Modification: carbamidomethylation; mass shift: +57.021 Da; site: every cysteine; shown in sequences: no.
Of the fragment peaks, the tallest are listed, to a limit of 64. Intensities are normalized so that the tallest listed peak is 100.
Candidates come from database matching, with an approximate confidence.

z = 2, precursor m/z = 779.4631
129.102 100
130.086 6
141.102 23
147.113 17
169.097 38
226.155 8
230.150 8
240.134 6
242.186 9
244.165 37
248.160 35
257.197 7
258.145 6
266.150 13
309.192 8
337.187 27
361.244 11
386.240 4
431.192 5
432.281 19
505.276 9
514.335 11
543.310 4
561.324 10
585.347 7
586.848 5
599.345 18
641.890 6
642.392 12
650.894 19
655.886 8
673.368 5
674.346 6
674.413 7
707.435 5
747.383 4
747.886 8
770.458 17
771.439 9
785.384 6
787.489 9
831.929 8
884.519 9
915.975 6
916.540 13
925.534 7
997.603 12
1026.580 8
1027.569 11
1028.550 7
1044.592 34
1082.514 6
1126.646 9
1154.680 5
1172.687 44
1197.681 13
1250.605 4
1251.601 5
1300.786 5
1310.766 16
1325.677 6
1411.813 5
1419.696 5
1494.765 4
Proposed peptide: SGLKKQELLEALTK
Posterior probability: 0.99
Alternative assignments: none
PTMs: none
Monoisotopic mass: 1556.9138 Da
Precursor mass error: -1.4 ppm
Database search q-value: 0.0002
Assignments: 129.102 y1-H2O; 130.086 y1-NH3; 147.113 y1; 230.150 a3; 240.134 b3-H2O; 242.186 int(LK); 248.160 y2; 257.197 int(KK); 258.145 b3; 361.244 y3; 386.240 b4; 432.281 y4; 514.335 b5; 543.310 y5-H2O; 561.324 y5; 586.848 y10 2+; 599.345 b11 2+; 641.890 y11-H2O 2+; 642.392 b6; 650.894 y11 2+; 655.886 b12 2+; 674.413 y6; 707.435 y12 2+; 770.458 parent-H2O 2+; 771.439 b7; 787.489 y7; 884.519 b8; 916.540 y8; 997.603 b9; 1026.580 y9-H2O; 1027.569 y9-NH3; 1044.592 y9; 1126.646 b10; 1154.680 y10-H2O; 1172.687 y10; 1197.681 b11; 1300.786 y11; 1310.766 b12; 1411.813 b13

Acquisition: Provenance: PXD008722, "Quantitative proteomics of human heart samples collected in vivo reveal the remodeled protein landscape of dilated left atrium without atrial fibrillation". Derived from Homo sapiens. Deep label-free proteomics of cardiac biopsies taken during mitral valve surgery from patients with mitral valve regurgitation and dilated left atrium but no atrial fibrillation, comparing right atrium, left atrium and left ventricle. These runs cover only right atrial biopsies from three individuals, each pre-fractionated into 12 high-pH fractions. Experimental condition: material: right atrium biopsy; clinical group: mitral valve regurgitation; fraction: 1. Enzyme: trypsin. Instrument: Q Exactive (fragmentation by HCD).